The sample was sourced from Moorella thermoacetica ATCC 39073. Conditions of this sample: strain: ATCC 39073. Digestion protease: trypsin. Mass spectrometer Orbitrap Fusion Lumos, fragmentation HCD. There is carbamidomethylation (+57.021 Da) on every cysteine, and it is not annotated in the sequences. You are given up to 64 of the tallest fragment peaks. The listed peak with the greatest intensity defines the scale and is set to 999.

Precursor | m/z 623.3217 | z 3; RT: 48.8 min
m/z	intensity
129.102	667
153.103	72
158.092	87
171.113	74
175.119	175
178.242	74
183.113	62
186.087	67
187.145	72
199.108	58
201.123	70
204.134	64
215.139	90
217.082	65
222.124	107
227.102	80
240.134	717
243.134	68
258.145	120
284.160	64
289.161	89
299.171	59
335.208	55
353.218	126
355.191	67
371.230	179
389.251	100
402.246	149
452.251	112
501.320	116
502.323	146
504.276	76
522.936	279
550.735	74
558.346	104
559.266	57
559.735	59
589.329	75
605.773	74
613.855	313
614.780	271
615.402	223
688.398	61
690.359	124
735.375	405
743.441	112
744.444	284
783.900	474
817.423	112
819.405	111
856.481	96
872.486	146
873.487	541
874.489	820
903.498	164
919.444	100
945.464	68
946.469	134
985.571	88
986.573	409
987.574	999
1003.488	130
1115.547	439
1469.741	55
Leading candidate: LSTPPEKPAQEWDLTR
Posterior probability: 0.99
Modifications: none
Molecular formula: C83H130N22O27
Precursor error: -2.3 ppm
Matched intensity: 24%
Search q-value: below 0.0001
Labelled peaks: 158.09 [y(1)-17] | 175.12 [y(1)] | 183.11 [b(2)-18] | 201.12 [b(2)] | 284.16 [b(3)-18] | 389.25 [y(3)] | 452.25 [b(9)-18^2+] | 504.28 [y(4)] | 522.94 [y(13)^3+] | 690.36 [y(5)] | 735.38 [y(12)^2+] | 783.90 [y(13)^2+] | 819.41 [y(6)] | 903.50 [b(9)-18] | 1115.55 [y(9)] | 1469.74 [y(12)]
Probable co-eluting peptide: EKIEELVLNR [z=2] - 258.15 [b(2)] | 289.16 [y(2)] | 371.23 [b(3)] | 402.25 [y(3)] | 743.44 [y(6)] | 872.49 [y(7)] | 985.57 [y(8)]